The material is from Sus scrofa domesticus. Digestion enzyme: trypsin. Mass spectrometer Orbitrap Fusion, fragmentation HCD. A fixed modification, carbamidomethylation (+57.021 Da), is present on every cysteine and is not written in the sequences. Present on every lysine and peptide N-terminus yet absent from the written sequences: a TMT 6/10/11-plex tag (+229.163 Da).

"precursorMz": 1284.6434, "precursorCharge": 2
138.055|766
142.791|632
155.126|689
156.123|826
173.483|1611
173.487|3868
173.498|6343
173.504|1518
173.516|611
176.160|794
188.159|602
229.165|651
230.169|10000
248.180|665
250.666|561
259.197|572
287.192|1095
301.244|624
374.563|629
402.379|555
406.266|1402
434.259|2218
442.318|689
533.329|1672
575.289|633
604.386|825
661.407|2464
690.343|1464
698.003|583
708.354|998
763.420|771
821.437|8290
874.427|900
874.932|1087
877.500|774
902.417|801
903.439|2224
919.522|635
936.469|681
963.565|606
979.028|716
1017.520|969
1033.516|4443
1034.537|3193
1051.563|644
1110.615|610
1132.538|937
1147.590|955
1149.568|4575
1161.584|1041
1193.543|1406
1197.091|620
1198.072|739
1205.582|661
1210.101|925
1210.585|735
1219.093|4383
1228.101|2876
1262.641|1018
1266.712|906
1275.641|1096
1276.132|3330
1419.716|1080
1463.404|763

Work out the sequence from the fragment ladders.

For precursor m/z 1284.6434 and charge 2+: neutral mass 2567.272 Da.

The y series goes from the C-terminus, and its starting value is water plus a proton (19.018):
y? 604.386: +585.368 = a gap, left open
y? 661.407: +57.021 = G
y? 821.437: +160.030 = C(+57.02)
y? 936.469: +115.032 = D
y? 1033.516: +97.047 = P
y? 1193.543: +160.027 = C(+57.02)
y? 1419.716: +226.173 = possibly L/I + L/I
What remains between the final y ion and the whole peptide (MH+)? 1148.56 = a gap, left open

Here is the b series, read from the N-terminus and starting from a proton (1.007):
b1 287.192: +286.185 = G with the terminal +229.16
b2 434.259: +147.067 = F
b3 533.329: +99.070 = V
b5 763.420: +230.091 = a gap (could be E + T, or M + V, in either order)
b6 919.522: +156.102 = R
b7 1034.537: +115.015 = D
b8 1149.568: +115.031 = D
b9 1262.641: +113.073 = L/I

Joining the ladders at b 1262.641 and y 1193.543: 113.10 = L/I

These steps get as far as GFV{230.091}RDDLLCPDCG{585.368}, leaving the gaps open. L is written for L/I.

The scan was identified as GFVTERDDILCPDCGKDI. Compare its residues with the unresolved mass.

TE accounts for the 230.091 gap (calc. 230.090).
K[TMT6plex]DI accounts for the 585.368 gap (calc. 585.369).
Its calculated mass is 2567.277 Da, and the precursor gives 2567.272.

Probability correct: 0.99
Marked peaks:
230.17	intact tag
821.44	y5
1149.57	b8
1033.52	y7
1219.09	b17^2+
1276.13	precursor-17^2+
1034.54	b7
661.41	y4
903.44	y13^2+
434.26	b2
533.33	b3
690.34	internal DCGK
1193.54	y8
406.27	a2
1275.64	precursor-18^2+
287.19	b1
874.93	b13^2+ isotope
1419.72	y10
1161.58	b16^2+
1262.64	b9
1017.52	b7-17
1132.54	b8-17
1210.10	b17-18^2+
874.43	b13^2+
604.39	y3
902.42	internal PDCGKD
763.42	b5
1210.59	b17-17^2+
936.47	y6
919.52	b6
259.20	a1